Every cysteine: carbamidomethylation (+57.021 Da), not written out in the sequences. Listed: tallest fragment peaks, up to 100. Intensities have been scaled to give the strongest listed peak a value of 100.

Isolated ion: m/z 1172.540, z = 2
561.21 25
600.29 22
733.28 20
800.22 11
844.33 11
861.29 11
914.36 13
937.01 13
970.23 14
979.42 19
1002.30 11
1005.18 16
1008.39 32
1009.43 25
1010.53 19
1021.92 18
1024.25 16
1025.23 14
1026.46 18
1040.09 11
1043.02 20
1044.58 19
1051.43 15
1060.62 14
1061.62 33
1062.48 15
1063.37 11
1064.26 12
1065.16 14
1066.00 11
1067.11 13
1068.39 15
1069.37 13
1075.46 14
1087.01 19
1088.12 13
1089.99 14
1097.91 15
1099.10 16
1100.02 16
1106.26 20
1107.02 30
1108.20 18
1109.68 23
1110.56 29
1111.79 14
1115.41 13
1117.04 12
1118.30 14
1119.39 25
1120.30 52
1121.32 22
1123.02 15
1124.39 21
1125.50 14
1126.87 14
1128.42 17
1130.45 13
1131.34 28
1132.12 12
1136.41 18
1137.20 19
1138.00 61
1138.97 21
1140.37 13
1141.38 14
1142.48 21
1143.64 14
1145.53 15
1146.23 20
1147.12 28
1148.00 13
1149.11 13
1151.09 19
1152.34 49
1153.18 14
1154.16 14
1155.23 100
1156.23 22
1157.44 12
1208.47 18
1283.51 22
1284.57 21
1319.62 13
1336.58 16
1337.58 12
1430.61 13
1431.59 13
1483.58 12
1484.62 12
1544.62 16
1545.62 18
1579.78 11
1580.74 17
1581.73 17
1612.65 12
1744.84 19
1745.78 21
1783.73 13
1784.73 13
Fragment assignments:
y5 561.21
y7 733.28
y8 861.29
y9 1008.39
y10 1136.41
y11 1283.51
y12 1430.61
y13 1544.62
y15 1744.84
b5 600.29
b7 800.22
b8 914.36
b9 1061.62
b10 1208.47
b11 1336.58
b12 1483.58
b15 1783.73
y8-NH3 844.33
y10-NH3 1119.39
y9 isotope 1009.43
b9 isotope 1062.48
y11 isotope 1284.57
b11 isotope 1337.58
y12 isotope 1431.59
b12 isotope 1484.62
y13 isotope 1545.62
y15 isotope 1745.78
b15 isotope 1784.73
First choice: KDLQDAENFFQFQGDADDLK
Est. probability: 99%
Mods: none
Molecular formula: C103H150N26O37
Monoisotopic mass: 2343.0655 Da
Intensity explained: 27%
Backbone bonds with an ion: 9 of 19
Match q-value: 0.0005
Measured neutral mass: 2343.065 Da
Residues whose order the peaks leave open: K1-D5, A6-E7, G14-D15, A16-K20

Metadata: The proteins underwent trypsin digestion. The fragmentation method was CID. Fragment tolerance: 0.5 m/z.